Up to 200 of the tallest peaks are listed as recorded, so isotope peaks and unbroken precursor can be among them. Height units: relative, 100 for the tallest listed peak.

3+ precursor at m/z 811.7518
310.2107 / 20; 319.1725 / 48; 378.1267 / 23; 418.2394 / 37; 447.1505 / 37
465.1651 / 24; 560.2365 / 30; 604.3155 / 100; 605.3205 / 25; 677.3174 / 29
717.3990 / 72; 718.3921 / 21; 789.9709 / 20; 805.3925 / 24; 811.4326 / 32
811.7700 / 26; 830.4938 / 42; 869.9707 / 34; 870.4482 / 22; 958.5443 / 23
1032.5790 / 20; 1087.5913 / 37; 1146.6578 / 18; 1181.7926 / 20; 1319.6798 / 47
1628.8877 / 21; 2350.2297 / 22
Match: DDFSLVQPLVTMEQLLWVSGR (99%)
Modifications: none
Formula: C110H173N27O33S
Intensity explained: 77%
Bonds covered: 12 of 20
Protein match: Sialidase-1 (Neu1, B8Y440)
Organism: Cricetulus griseus
Specificity: one end was not made by the enzyme
Matched peaks: [(310.2107, "int(PLV)"), (319.1725, "y3"), (378.1267, "b3"), (418.2394, "y4"), (447.1505, "b4-H2O"), (465.1651, "b4"), (560.2365, "b5-H2O"), (604.3155, "y5"), (605.3205, "y5 isotope"), (677.3174, "b6"), (717.3990, "y6"), (830.4938, "y7"), (869.9707, "y15-H2O(2+)"), (870.4482, "y15-NH3(2+)"), (958.5443, "y8"), (1087.5913, "y9"), (1319.6798, "y11"), (1628.8877, "y14")]

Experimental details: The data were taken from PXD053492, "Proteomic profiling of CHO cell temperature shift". Organism(s): Cricetulus griseus. Sample details: strain: CHO-K1 (monoclonal antibody producing); material: cells; medium: SFM-II; treatment: 37 °C (no shift). The protein sample was treated with trypsin for digestion. The instrument was Orbitrap Eclipse, and the fragmentation method was HCD.